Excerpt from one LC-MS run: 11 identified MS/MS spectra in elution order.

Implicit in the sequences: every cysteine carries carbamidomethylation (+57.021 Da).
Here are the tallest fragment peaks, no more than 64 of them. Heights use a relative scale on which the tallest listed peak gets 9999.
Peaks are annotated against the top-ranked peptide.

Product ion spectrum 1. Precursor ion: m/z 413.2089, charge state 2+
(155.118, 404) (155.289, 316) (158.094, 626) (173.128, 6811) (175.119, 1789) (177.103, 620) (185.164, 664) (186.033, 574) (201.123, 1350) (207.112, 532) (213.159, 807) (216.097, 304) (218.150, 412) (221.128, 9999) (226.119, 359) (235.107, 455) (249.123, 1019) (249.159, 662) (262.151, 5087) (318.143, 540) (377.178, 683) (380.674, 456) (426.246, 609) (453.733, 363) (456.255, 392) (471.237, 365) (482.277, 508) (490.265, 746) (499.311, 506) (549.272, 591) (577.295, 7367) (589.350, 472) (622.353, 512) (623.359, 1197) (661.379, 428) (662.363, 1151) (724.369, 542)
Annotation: 175.119 is y1 +R, 262.151 is y2 +S, 377.178 is y3 +D, 490.265 is y4 +I, 577.295 is y5 +S, 724.369 is y6 +F, 249.123 is b2 +TF, 158.094 is y1-NH3, 318.143 is b3-H2O, 221.128 is a2, 173.128 is SI-CO internal, 201.123 is SI internal, 207.112 is FS-CO internal, 235.107 is FS internal
Top candidate: TFSIDSR [secure, 99%]
Calculated mass: 824.4028 Da
Precursor error: +0.5 ppm
Neutral mass: 824.403 Da
Residues the ladder does not order: none

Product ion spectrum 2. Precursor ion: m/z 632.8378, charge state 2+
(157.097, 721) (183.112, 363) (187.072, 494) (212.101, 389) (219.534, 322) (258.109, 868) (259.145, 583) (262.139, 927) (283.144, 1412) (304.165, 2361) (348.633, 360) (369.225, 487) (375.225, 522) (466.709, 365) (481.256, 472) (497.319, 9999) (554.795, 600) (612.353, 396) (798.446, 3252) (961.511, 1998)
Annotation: 497.319 is y4, 612.353 is y5 +D, 798.446 is y7 +SV, 961.511 is y8 +Y, 481.256 is y8^2+, 554.795 is y9^2+ +F, 157.097 is b2 +GV, 304.165 is b3 +F
Top candidate: GVFYSVDPRPK [secure, 99%]
Calculated mass: 1263.6612 Da
Precursor error: -0.1 ppm
Neutral mass: 1263.661 Da
Residues the ladder does not order: G1-V2, S5-V6, P8-K11

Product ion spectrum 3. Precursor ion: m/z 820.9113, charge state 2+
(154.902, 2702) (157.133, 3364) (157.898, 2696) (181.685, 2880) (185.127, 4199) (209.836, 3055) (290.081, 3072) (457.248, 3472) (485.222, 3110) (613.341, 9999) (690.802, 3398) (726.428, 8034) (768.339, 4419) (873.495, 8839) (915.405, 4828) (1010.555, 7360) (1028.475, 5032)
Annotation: 457.248 is y5, 613.341 is y7 +GV, 726.428 is y8 +I, 873.495 is y9 +F, 1010.555 is y10 +H, 768.339 is b6, 915.405 is b7 +F, 1028.475 is b8 +I
Top candidate: [-17.0265]-QKEDFHFIGVGPAGR [probable, 90%]
Calculated mass: 1639.8107 Da
Precursor error: -1.6 ppm
Neutral mass: 1639.808 Da
Residues the ladder does not order: Q1-F5, G9-V10, G11-R15

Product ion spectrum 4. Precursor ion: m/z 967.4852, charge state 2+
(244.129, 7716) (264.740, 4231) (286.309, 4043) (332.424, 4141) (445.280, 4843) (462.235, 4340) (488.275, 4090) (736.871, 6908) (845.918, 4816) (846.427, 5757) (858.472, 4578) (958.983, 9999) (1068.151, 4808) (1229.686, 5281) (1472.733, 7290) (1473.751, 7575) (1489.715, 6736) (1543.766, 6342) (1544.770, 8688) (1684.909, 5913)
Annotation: 445.280 is y4, 858.472 is y7 +RQE, 1472.733 is y12, 736.871 is y12^2+, 1543.766 is y13 +A, 845.918 is y14^2+ +F, 244.129 is b3 +SGV, 462.235 is b5 +FA, 1489.715 is b13, 958.983 is p-NH3^2+, 846.427 is y14^2+ isotope, 1544.770 is y13 isotope
Top candidate: SGVFANEEEIRQELNAK [probable, 90%]
Calculated mass: 1932.9541 Da
Precursor error: +0.9 ppm
Neutral mass: 1932.956 Da
Residues the ladder does not order: S1-V3, N6-I10, R11-E13, L14-K17

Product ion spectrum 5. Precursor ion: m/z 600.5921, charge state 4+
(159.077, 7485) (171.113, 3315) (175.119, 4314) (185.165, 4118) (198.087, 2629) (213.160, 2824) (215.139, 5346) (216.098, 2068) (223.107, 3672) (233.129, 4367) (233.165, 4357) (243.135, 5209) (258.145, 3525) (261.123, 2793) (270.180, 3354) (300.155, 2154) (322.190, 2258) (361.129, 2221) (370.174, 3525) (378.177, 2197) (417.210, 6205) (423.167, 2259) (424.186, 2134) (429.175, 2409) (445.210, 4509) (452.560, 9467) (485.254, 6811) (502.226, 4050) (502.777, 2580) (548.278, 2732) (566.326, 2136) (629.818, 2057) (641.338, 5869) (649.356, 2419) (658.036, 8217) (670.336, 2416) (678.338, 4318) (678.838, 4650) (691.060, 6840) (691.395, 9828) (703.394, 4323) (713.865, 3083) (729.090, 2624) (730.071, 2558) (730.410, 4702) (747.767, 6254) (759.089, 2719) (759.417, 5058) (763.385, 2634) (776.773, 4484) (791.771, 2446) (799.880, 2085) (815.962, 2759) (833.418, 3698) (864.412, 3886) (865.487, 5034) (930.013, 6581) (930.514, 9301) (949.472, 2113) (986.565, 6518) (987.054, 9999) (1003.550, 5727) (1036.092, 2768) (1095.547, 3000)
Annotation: 649.356 is y5, 1003.550 is y8 +PEK, 566.326 is y9^2+ +K, 759.417 is y12^2+ +KEE, 815.962 is y13^2+ +L, 865.487 is y14^2+ +V, 930.013 is y15^2+ +E, 986.565 is y16^2+ +L, 658.036 is y16^3+, 1036.092 is y17^2+ +V, 691.060 is y17^3+, 747.767 is y19^3+ +GL, 776.773 is y20^3+ +S, 159.077 is b2 +AS, 216.098 is b3 +G, 198.087 is b3-H2O, 258.145 is SGL internal, 270.180 is GLV internal, 691.395 is y17^3+ isotope, 930.514 is y15^2+ isotope
Top candidate: ASGLVLEVLKEEKPEKPEYIK [secure, 99%]
Calculated mass: 2398.3359 Da
Precursor error: +1.4 ppm
Neutral mass: 2398.339 Da
Residues the ladder does not order: K10-E12, P14-K16, P17-K21

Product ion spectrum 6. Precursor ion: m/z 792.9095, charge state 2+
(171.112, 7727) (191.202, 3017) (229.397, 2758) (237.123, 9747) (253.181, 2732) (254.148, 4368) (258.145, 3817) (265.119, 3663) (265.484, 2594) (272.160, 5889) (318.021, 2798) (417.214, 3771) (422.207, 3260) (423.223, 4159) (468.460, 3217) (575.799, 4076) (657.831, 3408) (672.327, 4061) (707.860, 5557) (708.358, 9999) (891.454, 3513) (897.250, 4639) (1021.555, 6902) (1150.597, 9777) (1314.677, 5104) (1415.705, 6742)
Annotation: 423.223 is y3 +FEK, 1021.555 is y8, 1150.597 is y9 +E, 575.799 is y9^2+, 707.860 is y11^2+ +TY, 171.112 is b2 +AV, 272.160 is b3 +T, 258.145 is y2-H2O, 254.148 is b3-H2O, 417.214 is b4-H2O, 237.123 is TY-CO internal, 265.119 is TY internal
Top candidate: AVTYEEDLKLFEK [probable, 90%]
Calculated mass: 1583.8083 Da
Precursor error: -2.4 ppm
Neutral mass: 1583.804 Da
Residues the ladder does not order: A1-V2, E6-L10, F11-K13

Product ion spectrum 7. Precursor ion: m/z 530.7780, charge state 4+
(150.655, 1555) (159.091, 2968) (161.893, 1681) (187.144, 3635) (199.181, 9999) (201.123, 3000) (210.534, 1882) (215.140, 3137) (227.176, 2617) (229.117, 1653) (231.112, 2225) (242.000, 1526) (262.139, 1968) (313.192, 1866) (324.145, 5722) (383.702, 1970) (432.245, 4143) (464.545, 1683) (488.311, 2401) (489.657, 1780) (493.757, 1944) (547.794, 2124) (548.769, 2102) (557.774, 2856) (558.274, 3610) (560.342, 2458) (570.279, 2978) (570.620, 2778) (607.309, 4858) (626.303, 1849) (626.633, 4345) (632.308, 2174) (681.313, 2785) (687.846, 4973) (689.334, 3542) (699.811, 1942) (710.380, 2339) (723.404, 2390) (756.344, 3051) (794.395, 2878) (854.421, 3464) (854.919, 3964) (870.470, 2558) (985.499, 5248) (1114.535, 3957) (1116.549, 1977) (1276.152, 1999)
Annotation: 432.245 is y4, 560.342 is y5 +K, 723.404 is y6 +Y, 870.470 is y7 +F, 985.499 is y8 +D, 1114.535 is y9 +E, 557.774 is y9^2+, 607.309 is y10^2+ +V, 854.421 is y15^2+, 227.176 is b2 +IL, 548.769 is y9-H2O^2+, 199.181 is a2, 159.091 is immonium W, 558.274 is y9^2+ isotope, 854.919 is y15^2+ isotope
Top candidate: ILWHSNGVVEDFYKGVEK [secure, 99%]
Calculated mass: 2119.0738 Da
Precursor error: +4.3 ppm
Neutral mass: 2119.083 Da
Residues the ladder does not order: H4-V8, G15-K18

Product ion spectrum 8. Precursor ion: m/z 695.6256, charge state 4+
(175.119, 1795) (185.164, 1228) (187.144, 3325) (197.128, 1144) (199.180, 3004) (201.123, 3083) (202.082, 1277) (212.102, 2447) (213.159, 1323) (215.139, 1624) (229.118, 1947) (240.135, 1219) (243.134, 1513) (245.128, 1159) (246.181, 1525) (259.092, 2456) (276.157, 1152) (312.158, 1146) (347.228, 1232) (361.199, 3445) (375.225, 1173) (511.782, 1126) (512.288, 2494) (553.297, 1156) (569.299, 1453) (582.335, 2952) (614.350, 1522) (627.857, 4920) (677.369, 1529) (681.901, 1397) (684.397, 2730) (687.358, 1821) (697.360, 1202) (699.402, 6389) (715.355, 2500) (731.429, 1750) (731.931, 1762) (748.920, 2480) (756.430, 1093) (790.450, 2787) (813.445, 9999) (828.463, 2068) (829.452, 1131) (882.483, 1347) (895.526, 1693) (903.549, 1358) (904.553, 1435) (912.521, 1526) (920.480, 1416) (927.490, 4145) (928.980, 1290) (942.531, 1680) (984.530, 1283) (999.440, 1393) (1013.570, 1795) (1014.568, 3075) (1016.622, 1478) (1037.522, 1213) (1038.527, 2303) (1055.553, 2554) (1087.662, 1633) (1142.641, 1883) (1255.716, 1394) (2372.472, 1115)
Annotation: 246.181 is y2 +VK, 375.225 is y3 +E, 699.402 is y6 +PNI, 813.445 is y7 +N, 927.490 is y8 +N, 1055.553 is y9 +Q, 627.857 is b11^2+, 684.397 is b12^2+ +I, 748.920 is b13^2+ +E, 1038.527 is y9-NH3, 569.299 is y10-NH3^2+, 553.297 is PNIEV internal
Top candidate: KMKPQQVLGPFIEEVQNNPNIEVK [probable, 90%]
Calculated mass: 2778.4738 Da
Precursor error: -0.2 ppm
Neutral mass: 2778.473 Da
Residues the ladder does not order: K1-F11, E14-V15, P19-I21, V23-K24
Likely also present: LIKEESQLQTVGFYVLSK, 3+, precursor 694.72. Ions: 347.228 is y3, 756.430 is y6, 912.521 is y8, 1013.570 is y9

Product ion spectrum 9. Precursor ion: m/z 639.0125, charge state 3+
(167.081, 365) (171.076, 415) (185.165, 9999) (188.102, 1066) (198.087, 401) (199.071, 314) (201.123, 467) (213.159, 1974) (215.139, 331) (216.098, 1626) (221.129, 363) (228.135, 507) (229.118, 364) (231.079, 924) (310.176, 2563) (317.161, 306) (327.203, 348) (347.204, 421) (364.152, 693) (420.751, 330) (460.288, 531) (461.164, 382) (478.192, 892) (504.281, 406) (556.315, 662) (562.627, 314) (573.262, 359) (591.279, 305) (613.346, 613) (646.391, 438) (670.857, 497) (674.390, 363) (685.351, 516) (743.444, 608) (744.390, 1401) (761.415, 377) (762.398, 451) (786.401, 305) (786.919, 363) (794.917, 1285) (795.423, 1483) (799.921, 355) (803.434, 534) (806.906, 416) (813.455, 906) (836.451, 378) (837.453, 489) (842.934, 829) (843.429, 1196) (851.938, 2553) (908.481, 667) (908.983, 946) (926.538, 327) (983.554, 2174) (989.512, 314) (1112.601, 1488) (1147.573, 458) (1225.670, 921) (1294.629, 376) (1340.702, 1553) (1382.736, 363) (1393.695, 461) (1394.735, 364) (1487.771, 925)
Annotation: 310.176 is y2 +YK, 556.315 is y4 +FV, 685.351 is y5 +E, 813.455 is y6 +K, 926.538 is y7 +L, 983.554 is y8 +G, 1112.601 is y9 +E, 1225.670 is y10 +L, 613.346 is y10^2+, 1340.702 is y11 +D, 670.857 is y11^2+, 1487.771 is y12 +F, 744.390 is y12^2+, 794.917 is y13^2+ +T, 851.938 is y14^2+ +N, 908.481 is y15^2+ +I, 213.159 is b2 +VI, 327.203 is b3 +N, 803.434 is b7, 842.934 is y14-H2O^2+, 843.429 is y14-NH3^2+, 786.401 is b7-NH3, 185.165 is a2, 188.102 is NT-CO internal, 198.087 is NT-H2O internal, 201.123 is DL-CO internal, 216.098 is NT internal, 228.135 is IN internal, 229.118 is DL internal, 364.152 is TFD internal, 478.192 is NTFD internal, 504.281 is KEFV internal, 795.423 is y13^2+ isotope, 908.983 is y15^2+ isotope
Top candidate: VINTFDLEGLKEFVYK [secure, 99%]
Calculated mass: 1914.0139 Da
Precursor error: +0.9 ppm
Neutral mass: 1914.016 Da
Residues the ladder does not order: F13-V14, Y15-K16

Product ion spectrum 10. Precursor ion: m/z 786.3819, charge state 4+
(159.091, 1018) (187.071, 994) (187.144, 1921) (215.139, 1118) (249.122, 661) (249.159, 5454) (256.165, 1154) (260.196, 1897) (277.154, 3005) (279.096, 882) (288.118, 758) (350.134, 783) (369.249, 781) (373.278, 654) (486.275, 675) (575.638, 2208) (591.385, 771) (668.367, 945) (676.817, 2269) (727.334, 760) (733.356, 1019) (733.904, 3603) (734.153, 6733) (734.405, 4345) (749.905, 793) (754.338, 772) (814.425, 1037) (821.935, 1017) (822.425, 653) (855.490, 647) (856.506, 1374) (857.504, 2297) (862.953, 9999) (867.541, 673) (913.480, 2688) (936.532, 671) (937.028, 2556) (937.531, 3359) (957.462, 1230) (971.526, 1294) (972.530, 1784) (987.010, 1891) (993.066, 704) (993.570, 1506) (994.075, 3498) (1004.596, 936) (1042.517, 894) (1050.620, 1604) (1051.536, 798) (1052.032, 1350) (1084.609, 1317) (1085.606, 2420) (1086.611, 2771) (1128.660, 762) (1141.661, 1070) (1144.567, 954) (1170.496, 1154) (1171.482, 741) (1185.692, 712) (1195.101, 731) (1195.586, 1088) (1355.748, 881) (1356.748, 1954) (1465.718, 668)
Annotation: 260.196 is y2 +IK, 373.278 is y3 +I, 187.144 is y3^2+, 591.385 is y5 +FA, 867.541 is y7 +YI, 1004.596 is y8 +H, 1141.661 is y9 +H, 749.905 is y12^2+ +DLE, 814.425 is y13^2+ +E, 862.953 is y14^2+ +P, 575.638 is y14^3+, 913.480 is y15^2+ +T, 987.010 is y16^2+ +F, 1051.536 is y17^2+ +E, 1144.567 is y19^2+ +GE, 1195.101 is y20^2+ +T, 277.154 is b2 +YL, 754.338 is b6, 1170.496 is b10, 1042.517 is y17-H2O^2+, 249.159 is a2, 288.118 is TGE internal, 350.134 is YDA internal, 1052.032 is y17^2+ isotope
Top candidate: YLYDAQTGEEFTPEDLEHHYIFAIIK [secure, 99%]
Calculated mass: 3141.4971 Da
Precursor error: +0.4 ppm
Neutral mass: 3141.498 Da
Residues the ladder does not order: Y1-L2, Y3-Q6, G8-E9, D15-E17, Y20-I21, F22-A23, I25-K26

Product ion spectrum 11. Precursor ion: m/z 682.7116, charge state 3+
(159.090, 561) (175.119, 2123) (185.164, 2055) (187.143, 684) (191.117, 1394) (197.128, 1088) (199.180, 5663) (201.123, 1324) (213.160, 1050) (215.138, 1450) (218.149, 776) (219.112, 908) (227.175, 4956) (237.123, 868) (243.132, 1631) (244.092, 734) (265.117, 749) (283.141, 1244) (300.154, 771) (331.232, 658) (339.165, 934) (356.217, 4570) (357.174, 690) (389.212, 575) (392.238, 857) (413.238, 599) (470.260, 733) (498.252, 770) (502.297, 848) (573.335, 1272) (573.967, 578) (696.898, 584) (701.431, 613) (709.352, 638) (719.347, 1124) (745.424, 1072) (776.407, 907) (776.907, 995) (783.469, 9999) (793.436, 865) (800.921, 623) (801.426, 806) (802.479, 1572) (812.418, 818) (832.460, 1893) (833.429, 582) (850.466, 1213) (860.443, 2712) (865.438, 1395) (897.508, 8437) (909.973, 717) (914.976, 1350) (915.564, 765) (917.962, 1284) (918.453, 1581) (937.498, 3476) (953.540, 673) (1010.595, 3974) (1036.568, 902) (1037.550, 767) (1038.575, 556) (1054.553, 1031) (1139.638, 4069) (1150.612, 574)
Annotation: 218.149 is y2 +AK, 331.232 is y3 +L, 793.436 is y7, 850.466 is y8 +G, 937.498 is y9 +S, 1036.568 is y10 +V, 227.175 is b2 +LL, 413.238 is b4 +GE, 201.123 is y2-NH3, 776.407 is y7-NH3, 832.460 is y8-H2O, 833.429 is y8-NH3, 199.180 is a2, 244.092 is GAD internal, 300.154 is LGE internal, 357.174 is GELG internal
Top candidate: LLGELGAGADIVSGGELYLAK [probable, 90%]
Calculated mass: 2045.1045 Da
Precursor error: +4.1 ppm
Neutral mass: 2045.113 Da
Residues the ladder does not order: G3-E4, L5-I11, G15-Y18, A20-K21
Likely also present: LLEINPLAIVDR, 2+, precursor 683.41. Ions: 175.119 is y1, 356.217 is b3, 389.212 is y3, 502.297 is y4, 573.335 is y5, 783.469 is y7, 897.508 is y8, 1010.595 is y9, 1139.638 is y10

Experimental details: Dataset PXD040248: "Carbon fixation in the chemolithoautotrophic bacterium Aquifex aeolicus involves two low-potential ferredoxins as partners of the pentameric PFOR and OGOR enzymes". Organism: Aquifex aeolicus. Recorded for this sample: strain: VF5; material: cells; medium: SME mineral medium with H2/CO2 and thiosulfate; time: late exponential phase; extract: soluble fraction. The digest was prepared with trypsin. Fragmentation was carried out by HCD, with Q Exactive as the instrument.